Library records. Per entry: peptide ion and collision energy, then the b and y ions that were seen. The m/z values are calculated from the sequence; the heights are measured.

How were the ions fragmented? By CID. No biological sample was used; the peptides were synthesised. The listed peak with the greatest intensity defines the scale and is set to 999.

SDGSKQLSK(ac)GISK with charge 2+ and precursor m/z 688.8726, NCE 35
234.145	70	y2+
260.088	20	b3+
347.229	50	y3+
358.682	20	b7++
402.198	40	b8++
404.250	110	y4+
475.215	40	b5+
487.251	10	b9++
515.762	100	b10++
559.332	60	y10++
572.304	10	b11++
574.356	120	y5+
587.843	999	y11++
603.273	90	b6+
615.820	50	b12++
645.357	50	y12++
661.388	320	y6+
716.357	80	b7+
774.472	290	y7+
803.389	50	b8+
902.531	330	y8+
973.495	90	b9+
1030.516	80	b10+
1117.658	20	y10+
1143.600	170	b11+
1174.679	10	y11+
1230.632	60	b12+

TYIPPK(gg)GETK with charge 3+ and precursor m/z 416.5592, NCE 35
147.113	20	y1+
248.160	80	y2+
265.118	460	b2+
338.685	30	y5++
377.203	10	y3+
378.202	310	b3+
387.211	60	y6++
407.727	60	b6++
434.225	150	y4+
435.738	859	y7++
436.237	300	b7++
475.255	50	b4+
492.280	999	y8++
551.282	20	b9++
572.308	20	b5+
573.811	90	y9++
676.362	10	y5+
773.415	40	y6+

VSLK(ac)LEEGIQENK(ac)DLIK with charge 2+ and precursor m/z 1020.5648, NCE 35
373.281	50	y3+
449.748	20	b8++
470.297	110	b4+
488.308	160	y4+
570.319	10	b10++
571.824	10	y9++
583.381	100	b5+
600.335	10	y10++
658.413	140	y5+
712.424	130	b6+
772.456	450	y6+
776.914	50	b13++
785.920	30	y13++
834.428	40	b14++
841.467	270	b7+
870.973	170	y14++
890.970	90	b15++
898.488	170	b8+
901.499	509	y7+
927.515	140	y15++
947.512	60	b16++
971.031	50	y16++
1011.572	410	b9+
1029.557	370	y8+
1139.631	240	b10+
1142.642	250	y9+
1199.663	999	y10+
1268.673	250	b11+
1328.706	519	y11+
1382.716	70	b12+
1457.748	619	y12+
1552.822	210	b13+
1570.832	410	y13+
1667.849	100	b14+
1780.933	100	b15+
1894.017	160	b16+

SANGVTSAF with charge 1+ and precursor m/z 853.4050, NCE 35
330.141	26	b4+
425.203	117	y4+
429.209	195	b5+
524.271	26	y5+
530.257	208	b6+
581.293	298	y6+
617.289	272	b7+
688.326	999	b8+
695.336	169	y7+